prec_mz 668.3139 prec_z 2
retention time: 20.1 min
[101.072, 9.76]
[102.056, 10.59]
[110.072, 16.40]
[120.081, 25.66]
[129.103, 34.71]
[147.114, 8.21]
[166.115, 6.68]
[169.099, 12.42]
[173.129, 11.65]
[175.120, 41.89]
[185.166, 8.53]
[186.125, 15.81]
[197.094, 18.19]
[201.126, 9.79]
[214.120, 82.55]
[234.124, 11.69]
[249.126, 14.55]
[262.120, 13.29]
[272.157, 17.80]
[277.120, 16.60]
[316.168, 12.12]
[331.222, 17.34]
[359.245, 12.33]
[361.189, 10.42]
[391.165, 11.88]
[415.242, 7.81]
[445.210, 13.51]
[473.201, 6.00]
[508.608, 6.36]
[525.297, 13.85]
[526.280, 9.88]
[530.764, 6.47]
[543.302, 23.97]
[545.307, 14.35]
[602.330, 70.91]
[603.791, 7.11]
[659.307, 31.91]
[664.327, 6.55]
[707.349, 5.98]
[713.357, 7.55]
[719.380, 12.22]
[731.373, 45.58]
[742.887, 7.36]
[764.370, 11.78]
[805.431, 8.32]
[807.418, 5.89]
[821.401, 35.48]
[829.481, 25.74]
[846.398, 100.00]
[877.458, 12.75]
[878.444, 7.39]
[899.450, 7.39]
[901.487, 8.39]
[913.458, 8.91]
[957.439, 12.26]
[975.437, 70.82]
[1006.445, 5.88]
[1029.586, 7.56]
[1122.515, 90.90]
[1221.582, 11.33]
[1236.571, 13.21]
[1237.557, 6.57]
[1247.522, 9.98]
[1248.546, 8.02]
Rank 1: VNFEDEGGEALR [near certain]
PTMs: none
Chemical formula: C56H86N16O22
Theoretical neutral mass: 1334.6103 Da
Mass error: +2.2 ppm
Share of listed intensity explained: 60%
Protein: Formate C-acetyltransferase (DEACI_0759, A0A8S0W6S0)
Position in protein: 558-569
Protein's organism: Acididesulfobacillus acetoxydans
Measured neutral mass: 1334.613 Da
Assigned peaks: 175.120 = y1, 359.245 = y3, 545.307 = y5, 602.330 = y6, 731.373 = y7, 846.398 = y8, 975.437 = y9, 1122.515 = y10, 214.120 = b2, 361.189 = b3, 713.357 = y7-18, 957.439 = y9-18, 197.094 = b2-17, 473.201 = b4-17, 186.125 = a2, 659.307 = precursor-18(2+), 234.124 = NF-28 internal, 249.126 = FE-28 internal, 262.120 = NF internal, 277.120 = FE internal, 391.165 = NFE internal, 102.056 = immonium E, 120.081 = immonium F

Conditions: Biological source: Acididesulfobacillus acetoxydans. The enzyme used for digestion was trypsin. MS2 spectra: HCD, acquired on Orbitrap Exploris 480.